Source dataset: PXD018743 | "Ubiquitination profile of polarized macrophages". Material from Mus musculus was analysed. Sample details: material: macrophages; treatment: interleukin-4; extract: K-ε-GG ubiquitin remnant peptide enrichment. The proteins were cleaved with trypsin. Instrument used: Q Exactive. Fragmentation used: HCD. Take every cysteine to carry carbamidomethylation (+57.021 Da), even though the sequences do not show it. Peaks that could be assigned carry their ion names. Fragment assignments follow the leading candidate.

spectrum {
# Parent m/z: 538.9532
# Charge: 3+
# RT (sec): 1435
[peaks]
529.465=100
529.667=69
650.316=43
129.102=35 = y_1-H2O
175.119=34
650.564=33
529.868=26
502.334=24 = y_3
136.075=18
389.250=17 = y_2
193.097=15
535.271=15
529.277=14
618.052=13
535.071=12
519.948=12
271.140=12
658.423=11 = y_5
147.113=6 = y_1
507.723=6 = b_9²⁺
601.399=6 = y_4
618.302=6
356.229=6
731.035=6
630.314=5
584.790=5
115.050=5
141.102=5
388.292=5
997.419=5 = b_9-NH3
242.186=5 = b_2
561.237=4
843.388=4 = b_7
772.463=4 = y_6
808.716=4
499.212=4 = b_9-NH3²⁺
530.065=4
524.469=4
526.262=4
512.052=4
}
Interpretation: KIDENENNGVLK(gg)K
Assignment confidence: near certain, 98%
Calculated monoisotopic mass: 1613.8373 Da; Precursor mass error: +0.3 ppm; Bonds covered: 7 of 12; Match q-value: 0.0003; Protein: DDB1- and CUL4-associated factor 8 (Dcaf8, Q8N7N5); Organism: Mus musculus; Observed mass: 1613.838 Da; Order not fixed by the main ion series: K1-I2, D3-N7